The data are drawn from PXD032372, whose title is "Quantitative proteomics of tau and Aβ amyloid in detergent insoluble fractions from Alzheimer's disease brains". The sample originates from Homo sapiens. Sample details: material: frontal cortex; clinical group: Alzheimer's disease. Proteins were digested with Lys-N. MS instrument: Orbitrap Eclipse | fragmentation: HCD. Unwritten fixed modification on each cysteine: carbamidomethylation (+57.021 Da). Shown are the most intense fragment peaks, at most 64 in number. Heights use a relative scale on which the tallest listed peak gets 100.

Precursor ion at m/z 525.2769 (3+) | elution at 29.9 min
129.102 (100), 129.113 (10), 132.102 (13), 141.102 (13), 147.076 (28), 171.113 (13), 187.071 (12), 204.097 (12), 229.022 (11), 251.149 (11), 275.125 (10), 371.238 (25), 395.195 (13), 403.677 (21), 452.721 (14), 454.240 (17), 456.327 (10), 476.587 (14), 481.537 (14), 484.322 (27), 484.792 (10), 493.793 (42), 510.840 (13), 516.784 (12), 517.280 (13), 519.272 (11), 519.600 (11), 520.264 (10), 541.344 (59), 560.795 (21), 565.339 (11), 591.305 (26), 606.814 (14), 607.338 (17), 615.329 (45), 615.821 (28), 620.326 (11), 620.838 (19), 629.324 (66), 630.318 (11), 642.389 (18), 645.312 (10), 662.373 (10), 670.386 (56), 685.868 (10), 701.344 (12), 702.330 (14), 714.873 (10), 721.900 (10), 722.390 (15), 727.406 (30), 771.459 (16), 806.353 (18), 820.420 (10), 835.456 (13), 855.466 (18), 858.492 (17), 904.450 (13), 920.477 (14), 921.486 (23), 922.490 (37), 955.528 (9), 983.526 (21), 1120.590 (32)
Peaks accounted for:
- 147.076: y2 +GA
- 204.097: y3 +G
- 454.240: y5 +HL
- 452.721: y9++
- 371.238: b3 +RLT
- 484.322: b4 +I
- 541.344: b5 +G
- 670.386: b6 +E
- 727.406: b7 +G
- 855.466: b8 +Q
- 983.526: b9 +Q
- 1120.590: b10 +H
- 560.795: b10++
- 629.324: b11++ +H
- 685.868: b12++ +L
- 702.330: y7-NH3
- 129.113: a1
- 456.327: a4
- 642.389: a6
- 955.528: a9
- 519.272: precursor-H2O+++
- 519.600: precursor-NH3+++
- 171.113: int. IG
- 187.071: int. GE
- 251.149: int. HL
- 275.125: int. HH
Interpretation: RLTIGEGQQHHLGGA
Reliability: confident
Not ruled out: none close
Elemental formula: C66H108N24O21 | Monoisotopic mass: 1572.8121 Da | Explained intensity: 45% | Cleavages seen: 11 of 14 | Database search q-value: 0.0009 | From protein: Fibrinogen gamma chain (FGG, P02679) | Residues: 417-431 | Precursor neutral mass: 1572.809 Da | Cleavage: one end was not made by the enzyme